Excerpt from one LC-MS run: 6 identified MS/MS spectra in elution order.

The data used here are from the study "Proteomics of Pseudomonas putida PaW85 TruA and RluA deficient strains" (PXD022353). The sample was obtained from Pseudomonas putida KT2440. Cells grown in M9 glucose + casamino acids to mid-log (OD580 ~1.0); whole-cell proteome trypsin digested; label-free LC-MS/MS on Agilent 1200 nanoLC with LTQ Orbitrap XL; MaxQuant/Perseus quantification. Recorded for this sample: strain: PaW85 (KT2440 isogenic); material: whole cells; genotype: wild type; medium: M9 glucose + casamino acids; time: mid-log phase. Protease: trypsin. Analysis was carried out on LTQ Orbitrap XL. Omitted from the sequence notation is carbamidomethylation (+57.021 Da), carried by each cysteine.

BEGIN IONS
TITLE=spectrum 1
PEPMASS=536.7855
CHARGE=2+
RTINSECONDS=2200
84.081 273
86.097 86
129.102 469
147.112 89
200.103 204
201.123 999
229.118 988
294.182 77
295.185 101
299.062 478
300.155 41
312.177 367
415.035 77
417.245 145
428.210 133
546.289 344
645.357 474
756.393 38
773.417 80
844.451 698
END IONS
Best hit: VEAQVEAQAK
Match probability: 99%
Could also be: n/a
Formula: C45H77N13O17
Organism: Pseudomonas putida
Precursor neutral mass: 1071.556 Da
Explained peaks: 147.11 = y(1), 417.25 = y(4), 546.29 = y(5), 645.36 = y(6), 773.42 = y(7), 844.45 = y(8), 229.12 = b(2), 300.16 = b(3), 428.21 = b(4), 129.10 = y(1)-H2O, 756.39 = y(7)-NH3, 201.12 = a(2), 200.10 = internal AQ, 84.08 = K-NH3 immonium

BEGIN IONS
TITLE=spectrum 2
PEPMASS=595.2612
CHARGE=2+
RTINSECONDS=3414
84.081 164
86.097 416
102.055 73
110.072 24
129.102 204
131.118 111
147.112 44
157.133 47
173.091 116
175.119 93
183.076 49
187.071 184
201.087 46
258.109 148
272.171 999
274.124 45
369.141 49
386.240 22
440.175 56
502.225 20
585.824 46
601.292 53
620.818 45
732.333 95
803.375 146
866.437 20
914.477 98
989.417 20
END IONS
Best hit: EAGEAMVDDPR
Match probability: 99%
Could also be: n/a
Formula: C47H76N14O20S
Organism: Pseudomonas putida
Precursor neutral mass: 1188.508 Da
Explained peaks: 175.12 = y(1), 272.17 = y(2), 502.23 = y(4), 601.29 = y(5), 732.33 = y(6), 803.38 = y(7), 201.09 = b(2), 258.11 = b(3), 183.08 = b(2)-H2O, 369.14 = b(4)-H2O, 440.18 = b(5)-H2O, 102.06 = a(1), 173.09 = a(2), 187.07 = internal GE

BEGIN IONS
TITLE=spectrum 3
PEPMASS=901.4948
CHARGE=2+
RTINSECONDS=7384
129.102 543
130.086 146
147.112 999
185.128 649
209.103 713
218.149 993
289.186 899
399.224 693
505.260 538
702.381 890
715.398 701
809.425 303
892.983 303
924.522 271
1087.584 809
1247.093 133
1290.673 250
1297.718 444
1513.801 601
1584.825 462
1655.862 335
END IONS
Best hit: LAVDIQQRYPLSEAAK
Match probability: 99%
Could also be: n/a
Formula: C80H132N22O25
Organism: Pseudomonas putida
Precursor neutral mass: 1800.975 Da
Explained peaks: 147.11 = y(1), 218.15 = y(2), 289.19 = y(3), 505.26 = y(5), 715.40 = y(7), 1290.67 = y(11), 702.38 = y(12)^2+, 809.43 = y(14)^2+, 185.13 = b(2), 399.22 = b(4), 924.52 = b(8), 1087.58 = b(9), 1297.72 = b(11), 1513.80 = b(13), 1584.83 = b(14), 1655.86 = b(15), 129.10 = y(1)-H2O, 130.09 = y(1)-NH3, 892.98 = p-NH3^2+

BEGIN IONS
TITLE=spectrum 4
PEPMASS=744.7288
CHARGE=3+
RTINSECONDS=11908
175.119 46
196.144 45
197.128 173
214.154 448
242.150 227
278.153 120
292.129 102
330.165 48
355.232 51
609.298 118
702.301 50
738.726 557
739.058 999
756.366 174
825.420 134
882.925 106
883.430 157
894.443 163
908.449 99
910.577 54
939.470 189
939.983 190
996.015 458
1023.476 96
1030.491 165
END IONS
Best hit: QLLIDNRDKLEAMTEALMK
Match probability: 90%
Could also be: n/a
Formula: C95H166N26O31S2
Organism: Pseudomonas putida
Precursor neutral mass: 2231.165 Da
Explained peaks: 278.15 = y(2), 894.44 = y(8), 1023.48 = y(9), 825.42 = y(14)^2+, 882.93 = y(15)^2+, 939.47 = y(16)^2+, 996.02 = y(17)^2+, 242.15 = b(2), 355.23 = b(3), 214.15 = a(2), 738.73 = p-H2O^3+, 739.06 = p-NH3^3+, 883.43 = y(15)^2+ M+1

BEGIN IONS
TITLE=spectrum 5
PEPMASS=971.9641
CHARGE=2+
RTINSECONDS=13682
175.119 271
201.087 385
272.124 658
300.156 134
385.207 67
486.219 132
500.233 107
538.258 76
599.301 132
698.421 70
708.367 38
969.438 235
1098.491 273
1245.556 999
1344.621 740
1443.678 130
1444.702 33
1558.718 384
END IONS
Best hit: AEAIDVVFECTGLFTDR
Match probability: 99%
Could also be: n/a
Formula: C85H131N21O29S
Organism: Pseudomonas putida
Precursor neutral mass: 1941.914 Da
Explained peaks: 175.12 = y(1), 538.26 = y(4), 708.37 = y(6), 969.44 = y(8), 1098.49 = y(9), 1245.56 = y(10), 1344.62 = y(11), 1443.68 = y(12), 1558.72 = y(13), 201.09 = b(2), 272.12 = b(3), 385.21 = b(4), 500.23 = b(5), 599.30 = b(6), 300.16 = internal AID

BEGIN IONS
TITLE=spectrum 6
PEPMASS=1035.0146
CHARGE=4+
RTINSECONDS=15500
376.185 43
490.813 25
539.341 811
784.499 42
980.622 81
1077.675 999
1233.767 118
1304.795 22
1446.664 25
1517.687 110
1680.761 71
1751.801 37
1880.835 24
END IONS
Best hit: EVFIYNVADHEEAYAETDSQGISYTAGVPPVAAALLVAR
Match probability: 90%
Could also be: n/a
Formula: C186H282N46O61
Organism: Pseudomonas putida
Precursor neutral mass: 4136.029 Da
Explained peaks: 784.50 = y(8), 980.62 = y(10), 490.81 = y(10)^2+, 1077.68 = y(11), 539.34 = y(11)^2+, 1233.77 = y(13), 1304.80 = y(14), 376.19 = b(3), 1446.66 = b(12), 1517.69 = b(13), 1680.76 = b(14), 1751.80 = b(15), 1880.84 = b(16)